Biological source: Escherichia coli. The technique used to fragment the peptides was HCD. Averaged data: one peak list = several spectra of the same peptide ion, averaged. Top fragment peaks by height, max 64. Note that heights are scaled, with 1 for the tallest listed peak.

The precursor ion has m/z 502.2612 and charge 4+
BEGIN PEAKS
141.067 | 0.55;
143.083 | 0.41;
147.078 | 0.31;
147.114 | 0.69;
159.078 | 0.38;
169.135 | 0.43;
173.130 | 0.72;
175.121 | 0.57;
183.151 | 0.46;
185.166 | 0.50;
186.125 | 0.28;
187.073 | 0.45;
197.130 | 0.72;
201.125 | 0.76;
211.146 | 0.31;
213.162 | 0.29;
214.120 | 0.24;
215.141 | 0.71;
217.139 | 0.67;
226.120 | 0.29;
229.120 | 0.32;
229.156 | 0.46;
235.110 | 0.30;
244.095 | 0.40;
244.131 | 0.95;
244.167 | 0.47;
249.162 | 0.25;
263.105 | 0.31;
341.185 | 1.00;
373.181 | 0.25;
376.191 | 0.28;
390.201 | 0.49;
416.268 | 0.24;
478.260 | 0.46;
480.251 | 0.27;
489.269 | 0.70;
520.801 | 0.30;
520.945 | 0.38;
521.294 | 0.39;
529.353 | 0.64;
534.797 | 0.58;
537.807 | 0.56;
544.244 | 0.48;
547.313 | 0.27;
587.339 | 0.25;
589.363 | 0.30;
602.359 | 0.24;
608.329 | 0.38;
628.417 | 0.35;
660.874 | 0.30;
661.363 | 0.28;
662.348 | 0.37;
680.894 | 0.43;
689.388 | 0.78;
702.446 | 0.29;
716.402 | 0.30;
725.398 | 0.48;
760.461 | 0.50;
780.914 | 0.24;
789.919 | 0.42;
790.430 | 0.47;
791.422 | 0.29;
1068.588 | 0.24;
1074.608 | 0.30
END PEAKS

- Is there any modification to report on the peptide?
  No modification to report.

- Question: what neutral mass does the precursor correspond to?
  The expression (m/z − 1.00728) × 4 evaluates to 2005.016 Da.

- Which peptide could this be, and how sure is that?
  ADQLEEFVHYVKGEITK (firm, 99%)

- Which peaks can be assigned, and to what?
  - 147.114: y1
- 159.078: a2
- 187.073: b2
- 537.807: y9^2
- 547.313: y5
- 587.339: y10^2
- 660.874: y11^2
- 725.398: y12^2
- 780.914: y13-H2O^2
- 789.919: y13^2
- 790.430: y13^2 13C
- 1074.608: y9